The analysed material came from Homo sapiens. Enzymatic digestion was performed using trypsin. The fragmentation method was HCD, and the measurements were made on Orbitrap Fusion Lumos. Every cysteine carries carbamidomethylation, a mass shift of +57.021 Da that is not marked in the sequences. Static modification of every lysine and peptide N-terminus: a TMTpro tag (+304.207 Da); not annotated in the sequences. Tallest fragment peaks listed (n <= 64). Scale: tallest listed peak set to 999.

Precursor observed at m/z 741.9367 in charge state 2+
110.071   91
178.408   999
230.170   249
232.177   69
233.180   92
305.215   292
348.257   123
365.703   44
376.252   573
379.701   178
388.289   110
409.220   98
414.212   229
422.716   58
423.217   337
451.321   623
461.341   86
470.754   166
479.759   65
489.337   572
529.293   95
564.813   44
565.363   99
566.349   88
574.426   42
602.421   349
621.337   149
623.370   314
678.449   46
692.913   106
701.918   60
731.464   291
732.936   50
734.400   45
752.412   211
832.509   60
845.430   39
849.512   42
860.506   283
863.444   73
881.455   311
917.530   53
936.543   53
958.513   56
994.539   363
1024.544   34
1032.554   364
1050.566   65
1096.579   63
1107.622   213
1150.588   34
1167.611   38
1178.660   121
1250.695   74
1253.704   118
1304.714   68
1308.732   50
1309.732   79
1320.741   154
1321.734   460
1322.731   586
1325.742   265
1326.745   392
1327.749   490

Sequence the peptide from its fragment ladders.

The uncharged mass of the precursor at m/z 741.9367 (2+) is 1481.859 Da.

Here is the y series, read from the C-terminus and starting from water plus a proton (19.018):
y1 451.321: +432.303 = K(+304.21)
y2 566.349: +115.028 = D
y3 623.370: +57.021 = G
y4 752.412: +129.042 = E
y5 881.455: +129.043 = E
y6 994.539: +113.084 = L/I
y7 1107.622: +113.083 = L/I
How far from the last y ion to MH+? 375.24 = A with the terminal +304.21

b ladder, starting at 1.007 for a proton, read from the N-terminus:
b1 376.252: +375.245 = A with the terminal +304.21
b2 489.337: +113.085 = L/I
b3 602.421: +113.084 = L/I
b4 731.464: +129.043 = E
b5 860.506: +129.042 = E
b6 917.530: +57.024 = G
b7 1032.554: +115.024 = D
Mass difference, last b ion to MH+ minus H2O: 432.30 = K(+304.21)

The match is the peptide AIIEEGDK. Its calculated mass is 1481.859 Da. Caveat: nothing in these steps tells L from I.

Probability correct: 0.99
Explained peaks:
451.321,y1
566.349,y2
623.370,y3
752.412,y4
881.455,y5
994.539,y6
1107.622,y7
376.252,b1
489.337,b2
602.421,b3
731.464,b4
860.506,b5
917.530,b6
1032.554,b7
734.400,y4-H2O
863.444,y5-H2O
348.257,a1
461.341,a2
574.426,a3
832.509,a5
732.936,parent-H2O(2+)
305.215,tag ion
Likely interfering peptide: MGQHSLVACSGNLNK (3+, m/z 742.07): y2 565.363, b3 621.337, y3 678.449, b5 845.430, y5 849.512, y6 936.543, b6 958.513, y7 1096.579, y8 1167.611